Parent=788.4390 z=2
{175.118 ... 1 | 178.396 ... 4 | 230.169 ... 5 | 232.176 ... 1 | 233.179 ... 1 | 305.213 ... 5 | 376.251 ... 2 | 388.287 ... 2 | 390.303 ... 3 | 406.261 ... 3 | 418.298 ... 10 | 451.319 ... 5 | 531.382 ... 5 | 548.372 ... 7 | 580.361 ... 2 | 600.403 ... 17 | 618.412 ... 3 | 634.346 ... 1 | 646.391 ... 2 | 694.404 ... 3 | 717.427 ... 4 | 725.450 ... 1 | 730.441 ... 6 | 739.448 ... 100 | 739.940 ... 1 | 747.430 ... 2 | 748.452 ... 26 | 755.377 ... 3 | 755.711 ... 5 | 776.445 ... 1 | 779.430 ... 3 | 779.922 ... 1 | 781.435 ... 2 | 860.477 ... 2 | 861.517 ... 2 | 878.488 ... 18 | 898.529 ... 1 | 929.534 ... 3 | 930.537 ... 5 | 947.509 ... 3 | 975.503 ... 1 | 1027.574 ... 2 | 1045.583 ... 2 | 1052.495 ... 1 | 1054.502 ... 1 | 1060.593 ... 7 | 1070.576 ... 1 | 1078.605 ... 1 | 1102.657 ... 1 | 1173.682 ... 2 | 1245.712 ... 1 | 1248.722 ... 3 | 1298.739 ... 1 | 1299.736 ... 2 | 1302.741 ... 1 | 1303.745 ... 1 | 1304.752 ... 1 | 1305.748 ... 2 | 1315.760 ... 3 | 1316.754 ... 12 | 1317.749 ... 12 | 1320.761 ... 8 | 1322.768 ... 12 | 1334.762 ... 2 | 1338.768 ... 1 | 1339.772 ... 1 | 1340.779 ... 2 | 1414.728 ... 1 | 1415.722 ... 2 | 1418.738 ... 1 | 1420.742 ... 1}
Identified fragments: {"y1": 451.319, "y2": 580.361, "y3": 694.404, "y4": 781.435, "y5": 878.488, "b1": 418.298, "b2": 531.382, "y5-H2O": 860.477, "y6-H3PO4": 947.509, "y7-H3PO4": 1060.593, "b3-H3PO4": 600.403, "b6-H3PO4": 898.529, "b7-H3PO4": 1027.574, "a1": 390.303, "precursor-H3PO4++": 739.448, "precursor-H2O++": 779.430, "precursor-NH3++": 779.922, "intact tag": 305.213}
Best hit: [TMTpro]-LLS[Phospho]PSNEK[TMTpro]
P(correct): 0.99
Theoretical neutral mass: 1574.8566 Da
Error: +4.3 ppm
Explained intensity: 52%
Backbone bonds with an ion: 7 of 7

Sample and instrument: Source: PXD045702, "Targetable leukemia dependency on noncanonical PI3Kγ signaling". Organism of origin: Homo sapiens. Sample conditions: extract: phosphopeptide enrichment (Fe-NTA). Digestion enzyme: trypsin. Spectra were acquired by HCD fragmentation; the instrument was Orbitrap Fusion Lumos.